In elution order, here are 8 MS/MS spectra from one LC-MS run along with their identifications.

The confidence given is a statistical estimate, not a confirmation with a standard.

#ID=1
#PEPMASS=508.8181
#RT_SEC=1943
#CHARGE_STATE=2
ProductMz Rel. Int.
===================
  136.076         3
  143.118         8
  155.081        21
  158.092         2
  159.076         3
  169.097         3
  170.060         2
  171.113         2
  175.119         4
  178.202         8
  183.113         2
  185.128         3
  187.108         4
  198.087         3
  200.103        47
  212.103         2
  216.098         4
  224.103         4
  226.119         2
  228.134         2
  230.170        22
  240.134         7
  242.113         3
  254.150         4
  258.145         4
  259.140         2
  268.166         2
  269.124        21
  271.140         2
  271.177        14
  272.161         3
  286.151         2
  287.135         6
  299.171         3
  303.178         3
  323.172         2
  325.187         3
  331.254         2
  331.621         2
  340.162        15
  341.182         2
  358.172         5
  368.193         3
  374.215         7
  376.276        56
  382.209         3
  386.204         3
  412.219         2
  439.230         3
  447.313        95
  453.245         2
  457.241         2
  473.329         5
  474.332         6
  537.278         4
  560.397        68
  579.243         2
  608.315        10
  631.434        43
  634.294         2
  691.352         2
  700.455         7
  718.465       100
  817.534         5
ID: AGAVSALAK[+229.1629]
Reliability: very strong
Formula: C42[13C]4H82N11[15N]O13 | Monoisotopic mass: 1015.6229 Da | Intensity explained: 75% | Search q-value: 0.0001 | Organism: Mus musculus | Measured neutral mass: 1015.622 Da
Annotation:
int(AV-CO) 143.12
int(SA) 159.08
int(VS-H2O) 169.10
int(AV) 171.11
int(AL) 185.13
int(VS) 187.11
b3+ 200.10
int(GAV) 228.13
whole tag 230.17
int(AVS-H2O) 240.13
int(SAL-H2O) 254.15
int(AVS) 258.15
a4+ 271.18
int(SAL) 272.16
b4+ 299.17
b5-H2O+ 368.19
y1+ 376.28
b5+ 386.20
b6-H2O+ 439.23
y2+ 447.31
b6+ 457.24
y3+ 560.40
y4+ 631.43
y5-H2O+ 700.46
y5+ 718.47
y6+ 817.53

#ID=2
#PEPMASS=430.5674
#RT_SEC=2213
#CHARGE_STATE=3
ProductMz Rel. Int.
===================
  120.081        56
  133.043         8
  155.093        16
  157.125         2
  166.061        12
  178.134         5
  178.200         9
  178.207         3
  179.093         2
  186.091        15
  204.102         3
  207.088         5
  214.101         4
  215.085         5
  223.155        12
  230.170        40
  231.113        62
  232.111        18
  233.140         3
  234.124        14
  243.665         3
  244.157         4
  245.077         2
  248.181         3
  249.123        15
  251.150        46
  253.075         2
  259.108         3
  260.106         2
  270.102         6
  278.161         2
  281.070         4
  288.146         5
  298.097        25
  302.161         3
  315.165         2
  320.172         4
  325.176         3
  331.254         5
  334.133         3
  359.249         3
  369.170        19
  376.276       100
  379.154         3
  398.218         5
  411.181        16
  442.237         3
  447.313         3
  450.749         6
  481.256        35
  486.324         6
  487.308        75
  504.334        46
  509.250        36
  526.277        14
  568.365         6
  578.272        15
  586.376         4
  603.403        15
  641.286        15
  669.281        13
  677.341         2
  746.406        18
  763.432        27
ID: EFLHC[+57.0215]VQK[+229.1629]
Reliability: very strong
Formula: C55[13C]4H93N14[15N]O15S | Monoisotopic mass: 1288.6801 Da | Intensity explained: 66% | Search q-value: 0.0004 | Organism: Mus musculus | Measured neutral mass: 1288.680 Da
Annotation:
imm F 120.08
imm C(cam) 133.04
int(LH-CO) 223.16
whole tag 230.17
int(C[+57.0215]V-CO) 232.11
y2-NH3++ 244.16
a2+ 249.12
int(LH) 251.15
b2-H2O+ 259.11
int(C[+57.0215]V) 260.11
int(HC[+57.0215]-CO) 270.10
int(HC[+57.0215]) 298.10
y1-NH3+ 359.25
y1+ 376.28
int(FLH) 398.22
int(LHC[+57.0215]) 411.18
y5-NH3++ 442.24
y5++ 450.75
y2-H2O+ 486.32
y2-NH3+ 487.31
y2+ 504.33
b4-H2O+ 509.25
y3-NH3+ 586.38
y3+ 603.40
b5-H2O+ 669.28
y4-NH3+ 746.41
y4+ 763.43

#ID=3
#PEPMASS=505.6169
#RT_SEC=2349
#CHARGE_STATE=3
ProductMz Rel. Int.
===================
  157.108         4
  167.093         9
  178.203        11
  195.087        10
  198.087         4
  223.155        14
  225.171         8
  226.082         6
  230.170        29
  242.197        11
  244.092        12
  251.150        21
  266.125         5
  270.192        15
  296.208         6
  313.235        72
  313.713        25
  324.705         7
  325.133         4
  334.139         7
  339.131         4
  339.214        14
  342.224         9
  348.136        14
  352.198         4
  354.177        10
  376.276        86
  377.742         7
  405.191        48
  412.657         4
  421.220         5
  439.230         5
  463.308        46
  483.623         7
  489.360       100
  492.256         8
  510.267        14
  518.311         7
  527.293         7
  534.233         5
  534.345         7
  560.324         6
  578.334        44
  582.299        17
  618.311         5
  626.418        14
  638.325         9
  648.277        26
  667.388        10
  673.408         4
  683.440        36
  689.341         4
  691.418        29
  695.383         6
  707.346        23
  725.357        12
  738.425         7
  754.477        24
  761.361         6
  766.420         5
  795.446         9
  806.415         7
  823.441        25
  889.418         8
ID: HLTSAQSVLDSK[+229.1629]
Reliability: very strong
Formula: C62[13C]4H112N17[15N]O22 | Monoisotopic mass: 1513.8303 Da | Intensity explained: 37% | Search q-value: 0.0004 | Organism: Mus musculus | Measured neutral mass: 1513.829 Da
Annotation:
a2+ 223.16
whole tag 230.17
b2+ 251.15
b3+ 352.20
b7-H2O++ 354.18
y1+ 376.28
b4-H2O+ 421.22
b4+ 439.23
y2+ 463.31
b5-H2O+ 492.26
b5+ 510.27
y3-H2O+ 560.32
y3+ 578.33
b6+ 638.33
y4-H2O+ 673.41
y4+ 691.42
b7-H2O+ 707.35
b7+ 725.36
b8-H2O+ 806.42

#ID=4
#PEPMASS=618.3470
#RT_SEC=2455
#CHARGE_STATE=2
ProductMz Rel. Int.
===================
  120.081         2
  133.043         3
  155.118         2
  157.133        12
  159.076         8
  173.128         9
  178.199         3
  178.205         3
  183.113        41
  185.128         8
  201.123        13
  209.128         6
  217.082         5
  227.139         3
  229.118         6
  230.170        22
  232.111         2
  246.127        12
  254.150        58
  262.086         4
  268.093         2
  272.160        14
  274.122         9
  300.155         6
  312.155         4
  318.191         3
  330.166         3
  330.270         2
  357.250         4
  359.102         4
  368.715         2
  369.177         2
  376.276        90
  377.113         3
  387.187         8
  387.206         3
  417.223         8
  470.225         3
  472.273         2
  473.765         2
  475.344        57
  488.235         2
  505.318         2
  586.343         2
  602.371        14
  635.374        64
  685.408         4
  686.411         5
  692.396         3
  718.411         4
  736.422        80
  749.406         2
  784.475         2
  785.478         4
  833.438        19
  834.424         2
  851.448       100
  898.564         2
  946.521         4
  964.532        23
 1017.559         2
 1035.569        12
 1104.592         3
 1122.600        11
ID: ISALDTC[+57.0215]VK[+229.1629]
Reliability: very strong
Formula: C50[13C]4H95N12[15N]O17S | Monoisotopic mass: 1234.6794 Da | Intensity explained: 87% | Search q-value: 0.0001 | Organism: Mus musculus | Measured neutral mass: 1234.679 Da
Annotation:
imm C(cam) 133.04
int(AL-CO) 157.13
int(SA) 159.08
a2+ 173.13
b2-H2O+ 183.11
int(AL) 185.13
b2+ 201.12
int(DT) 217.08
int(LD) 229.12
whole tag 230.17
b3-H2O+ 254.15
int(TC[+57.0215]) 262.09
b3+ 272.16
int(ALD) 300.16
int(LDT-H2O) 312.16
int(LDT) 330.17
int(DTC[+57.0215]-H2O) 359.10
y4++ 368.72
y1+ 376.28
int(DTC[+57.0215]) 377.11
int(SALD) 387.19
y5-H2O++ 417.22
y6-H2O++ 473.77
y2+ 475.34
y3+ 635.37
y4-H2O+ 718.41
y4+ 736.42
y5-H2O+ 833.44
y5-NH3+ 834.42
y5+ 851.45
y6-H2O+ 946.52
y6+ 964.53
y7-H2O+ 1017.56
y7+ 1035.57
y8-H2O+ 1104.59
y8+ 1122.60

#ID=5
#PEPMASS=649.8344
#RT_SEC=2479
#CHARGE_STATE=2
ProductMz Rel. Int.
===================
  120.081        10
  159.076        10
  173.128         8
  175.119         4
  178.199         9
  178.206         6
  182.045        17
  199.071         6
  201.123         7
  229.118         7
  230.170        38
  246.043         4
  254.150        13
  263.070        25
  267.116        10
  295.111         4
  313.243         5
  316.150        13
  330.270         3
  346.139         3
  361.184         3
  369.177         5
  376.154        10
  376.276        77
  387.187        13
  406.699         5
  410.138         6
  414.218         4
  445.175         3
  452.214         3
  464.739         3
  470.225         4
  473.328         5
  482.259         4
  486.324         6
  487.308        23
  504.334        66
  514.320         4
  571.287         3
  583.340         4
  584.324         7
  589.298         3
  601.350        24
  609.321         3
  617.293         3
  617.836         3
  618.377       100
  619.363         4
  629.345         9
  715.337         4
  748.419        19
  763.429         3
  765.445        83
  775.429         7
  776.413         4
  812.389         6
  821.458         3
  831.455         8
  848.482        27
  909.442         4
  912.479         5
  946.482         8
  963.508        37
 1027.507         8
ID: ASLDM[+15.9949]FNQK[+229.1629]
Reliability: very strong
Formula: C53[13C]4H92N13[15N]O18S | Monoisotopic mass: 1297.6539 Da | Intensity explained: 80% | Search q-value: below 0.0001 | Organism: Mus musculus | Measured neutral mass: 1297.654 Da
Annotation:
imm F 120.08
b2+ 159.08
int(SL-CO) 173.13
int(SL) 201.12
int(LD) 229.12
whole tag 230.17
b3-H2O+ 254.15
int(DM[+15.9949]) 263.07
int(M[+15.9949]F-CO) 267.12
int(M[+15.9949]F) 295.11
int(SLD) 316.15
b4-H2O+ 369.18
int(LDM[+15.9949]) 376.15
y1+ 376.28
b4+ 387.19
int(DM[+15.9949]F) 410.14
b5-CH4SO+ 470.23
y2-H2O+ 486.32
y2-NH3+ 487.31
y2+ 504.33
y3-NH3+ 601.35
b6-CH4SO+ 617.29
precursor-CH4SO++ 617.84
y3+ 618.38
y4-NH3+ 748.42
y4+ 765.45
y5-CH4SO+ 848.48
y5+ 912.48
y6-CH4SO+ 963.51
y6+ 1027.51

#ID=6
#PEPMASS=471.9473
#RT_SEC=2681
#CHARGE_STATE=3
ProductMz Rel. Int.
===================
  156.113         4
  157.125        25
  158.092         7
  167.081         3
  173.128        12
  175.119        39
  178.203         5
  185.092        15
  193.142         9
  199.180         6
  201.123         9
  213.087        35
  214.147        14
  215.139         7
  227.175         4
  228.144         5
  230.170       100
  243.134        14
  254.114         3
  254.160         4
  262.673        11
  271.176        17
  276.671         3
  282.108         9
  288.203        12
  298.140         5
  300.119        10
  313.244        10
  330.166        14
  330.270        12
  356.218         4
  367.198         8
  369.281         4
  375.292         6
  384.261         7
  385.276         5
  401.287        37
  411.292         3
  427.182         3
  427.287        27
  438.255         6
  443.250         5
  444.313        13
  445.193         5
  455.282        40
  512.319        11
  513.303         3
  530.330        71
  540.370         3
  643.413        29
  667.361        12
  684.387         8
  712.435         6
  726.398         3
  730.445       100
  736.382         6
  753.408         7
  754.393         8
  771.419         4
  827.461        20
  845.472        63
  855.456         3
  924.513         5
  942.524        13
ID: [+229.1629]-KNPDSLELIR
Reliability: strong
Formula: C59[13C]4H109N16[15N]O19 | Monoisotopic mass: 1412.8190 Da | Intensity explained: 83% | Organism: Mus musculus | Measured neutral mass: 1412.820 Da
Annotation:
y1-NH3+ 158.09
int(SL-CO) 173.13
y1+ 175.12
int(PD-CO) 185.09
int(LI-CO) 199.18
int(SL) 201.12
int(PD) 213.09
int(LE-CO) 215.14
int(LI) 227.18
b2-NH3++ 228.14
whole tag 230.17
int(LE) 243.13
y2-NH3+ 271.18
b3-NH3++ 276.67
int(PDS-H2O) 282.11
y2+ 288.20
int(PDS) 300.12
int(SLE) 330.17
a1+ 330.27
int(LEL) 356.22
y3-NH3+ 384.26
y3+ 401.29
int(SLEL) 443.25
a2+ 444.31
int(DSLE) 445.19
b2-NH3+ 455.28
y4-H2O+ 512.32
y4-NH3+ 513.30
y4+ 530.33
y5+ 643.41
b4-NH3+ 667.36
b4+ 684.39
y6-H2O+ 712.44
y6+ 730.45
b5-H2O+ 753.41
b5-NH3+ 754.39
b5+ 771.42
y7-H2O+ 827.46
y7+ 845.47
y8-H2O+ 924.51
y8+ 942.52

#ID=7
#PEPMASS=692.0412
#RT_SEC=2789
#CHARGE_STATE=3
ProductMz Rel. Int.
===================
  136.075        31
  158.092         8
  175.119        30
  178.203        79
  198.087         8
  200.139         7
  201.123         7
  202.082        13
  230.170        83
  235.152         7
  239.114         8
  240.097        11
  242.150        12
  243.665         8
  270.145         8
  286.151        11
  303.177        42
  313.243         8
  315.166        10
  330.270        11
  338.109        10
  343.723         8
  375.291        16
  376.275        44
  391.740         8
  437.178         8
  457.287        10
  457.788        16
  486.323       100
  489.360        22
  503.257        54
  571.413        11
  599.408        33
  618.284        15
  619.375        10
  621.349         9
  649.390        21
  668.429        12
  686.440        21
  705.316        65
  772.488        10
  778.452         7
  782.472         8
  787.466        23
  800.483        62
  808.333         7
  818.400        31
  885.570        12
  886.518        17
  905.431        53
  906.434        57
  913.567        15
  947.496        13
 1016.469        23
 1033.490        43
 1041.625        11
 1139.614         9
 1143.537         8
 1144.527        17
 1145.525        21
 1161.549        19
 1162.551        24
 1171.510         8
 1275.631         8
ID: K[+229.1629]QISNLQQSISDAEQR
Reliability: strong
Formula: C83[13C]4H149N26[15N]O31 | Monoisotopic mass: 2073.1017 Da | Intensity explained: 71% | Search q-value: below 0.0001 | Organism: Homo sapiens | Measured neutral mass: 2073.102 Da
Annotation:
y1-NH3+ 158.09
y1+ 175.12
int(IS) 201.12
int(SN) 202.08
whole tag 230.17
b2-NH3++ 235.15
int(QI) 242.15
b2++ 243.67
y2-NH3+ 286.15
y2+ 303.18
int(ISN) 315.17
a1+ 330.27
b4++ 343.72
b5-H2O++ 391.74
b6++ 457.29
b2+ 486.32
y4+ 503.26
a3+ 571.41
b3+ 599.41
y5+ 618.28
b4-H2O+ 668.43
b4+ 686.44
y6+ 705.32
a5+ 772.49
b5-H2O+ 782.47
b5+ 800.48
y7+ 818.40
a6+ 885.57
y8+ 905.43
y8+ 13C 906.43
b6+ 913.57
y9-NH3+ 1016.47
y9+ 1033.49
b7+ 1041.63
y10-H2O+ 1143.54
y10-NH3+ 1144.53
y10-NH3+ 13C 1145.53
y10+ 1161.55
y10+ 13C 1162.55

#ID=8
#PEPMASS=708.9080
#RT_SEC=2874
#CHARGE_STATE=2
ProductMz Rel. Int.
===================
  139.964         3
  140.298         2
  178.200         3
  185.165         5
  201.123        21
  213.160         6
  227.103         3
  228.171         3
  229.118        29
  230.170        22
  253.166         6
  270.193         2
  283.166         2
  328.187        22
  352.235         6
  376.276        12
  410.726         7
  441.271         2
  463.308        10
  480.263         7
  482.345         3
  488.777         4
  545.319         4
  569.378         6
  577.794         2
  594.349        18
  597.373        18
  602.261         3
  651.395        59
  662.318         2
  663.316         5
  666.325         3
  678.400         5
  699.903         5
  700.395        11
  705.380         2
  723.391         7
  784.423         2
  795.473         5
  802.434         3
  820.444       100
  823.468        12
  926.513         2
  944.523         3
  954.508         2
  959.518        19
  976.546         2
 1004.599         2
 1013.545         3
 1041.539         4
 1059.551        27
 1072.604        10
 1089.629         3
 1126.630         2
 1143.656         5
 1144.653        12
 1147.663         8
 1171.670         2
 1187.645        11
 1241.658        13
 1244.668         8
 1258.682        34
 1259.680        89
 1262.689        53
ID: DIVLRPEMSK[+229.1629]
Reliability: very strong
Formula: C59[13C]4H110N15[15N]O18S | Monoisotopic mass: 1415.8009 Da | Intensity explained: 59% | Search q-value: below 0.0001 | Organism: Mus musculus | Measured neutral mass: 1415.801 Da
Annotation:
int(IV-CO) 185.17
a2+ 201.12
int(IV) 213.16
int(PE) 227.10
b2+ 229.12
whole tag 230.17
int(LR) 270.19
b3+ 328.19
y1+ 376.28
y5++ 410.73
b4+ 441.27
y2+ 463.31
y6-NH3++ 480.26
int(IVLR) 482.35
y6++ 488.78
y7++ 545.32
a5+ 569.38
y3+ 594.35
b5+ 597.37
y9++ 651.40
precursor-H2O++ 699.90
precursor-NH3++ 700.40
y4-H2O+ 705.38
y4+ 723.39
a7+ 795.47
y5-H2O+ 802.43
y5+ 820.44
b7+ 823.47
a8+ 926.51
b8+ 954.51
y6-NH3+ 959.52
y6+ 976.55
a9+ 1013.55
b9+ 1041.54
y7-NH3+ 1072.60
y7+ 1089.63
y8-NH3+ 1171.67

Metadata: Sampled organism(s): Mus musculus. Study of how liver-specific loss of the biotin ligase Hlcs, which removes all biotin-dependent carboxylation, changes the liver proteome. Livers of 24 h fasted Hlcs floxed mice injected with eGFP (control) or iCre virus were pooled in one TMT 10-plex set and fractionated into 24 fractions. Recorded for this sample: run type: fraction series; material: liver; genotype: Hlcs floxed; time: 24 h fasted; tmt mix: eGFP-injected control and iCre-injected Hlcs liver knockout; fraction: 17. Protein digestion was performed with trypsin. Instrument: Orbitrap Fusion Lumos, HCD.